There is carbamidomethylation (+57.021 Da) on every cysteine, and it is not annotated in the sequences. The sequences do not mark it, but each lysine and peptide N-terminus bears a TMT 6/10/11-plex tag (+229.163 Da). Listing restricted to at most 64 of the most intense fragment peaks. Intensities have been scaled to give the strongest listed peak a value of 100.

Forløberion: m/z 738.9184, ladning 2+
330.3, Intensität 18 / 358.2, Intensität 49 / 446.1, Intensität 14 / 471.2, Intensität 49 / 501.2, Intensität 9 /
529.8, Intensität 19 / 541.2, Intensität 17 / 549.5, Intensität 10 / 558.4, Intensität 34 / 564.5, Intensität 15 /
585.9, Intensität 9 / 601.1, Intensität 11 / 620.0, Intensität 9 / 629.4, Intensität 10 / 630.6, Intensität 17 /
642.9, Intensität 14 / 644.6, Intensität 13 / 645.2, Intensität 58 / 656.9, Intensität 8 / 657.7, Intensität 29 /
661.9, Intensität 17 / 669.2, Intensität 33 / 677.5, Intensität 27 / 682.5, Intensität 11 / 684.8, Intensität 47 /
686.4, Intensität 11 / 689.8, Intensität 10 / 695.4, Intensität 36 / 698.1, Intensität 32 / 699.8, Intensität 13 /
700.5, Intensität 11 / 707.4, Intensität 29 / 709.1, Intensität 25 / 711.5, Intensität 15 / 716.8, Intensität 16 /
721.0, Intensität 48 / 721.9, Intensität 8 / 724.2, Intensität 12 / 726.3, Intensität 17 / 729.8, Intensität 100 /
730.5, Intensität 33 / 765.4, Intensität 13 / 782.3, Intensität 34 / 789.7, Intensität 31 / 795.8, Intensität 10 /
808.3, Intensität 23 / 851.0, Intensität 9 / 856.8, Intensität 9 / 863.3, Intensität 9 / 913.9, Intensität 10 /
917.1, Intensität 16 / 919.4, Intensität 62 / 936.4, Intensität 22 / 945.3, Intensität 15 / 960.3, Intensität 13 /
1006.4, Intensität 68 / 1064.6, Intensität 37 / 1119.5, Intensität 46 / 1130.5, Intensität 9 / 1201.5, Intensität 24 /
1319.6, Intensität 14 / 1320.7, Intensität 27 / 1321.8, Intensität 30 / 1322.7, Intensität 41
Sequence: QLSHLQQHTR (confidence 99%)
Intensity explained: 42%
Cleavages seen: 8 of 9
Measured neutral mass: 1475.822 Da
Labelled peaks: y4+ 541.2, y5+ 669.2, y6+ 782.3, y7+ 919.4, y8+ 1006.4, y9+ 1119.5, b1+ 358.2, b2+ 471.2, b3+ 558.4, b4+ 695.4, b5+ 808.3, b6+ 936.4, b7+ 1064.6, b8+ 1201.5, a1+ 330.3, precursor-H2O++ 729.8

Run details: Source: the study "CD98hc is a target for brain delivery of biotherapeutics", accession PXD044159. The sample under study is from Homo sapiens. Proteolysis: trypsin. Acquisition details: instrument Orbitrap Fusion, fragmentation CID. Fragments were measured at unit resolution, so match them within 0.5 m/z.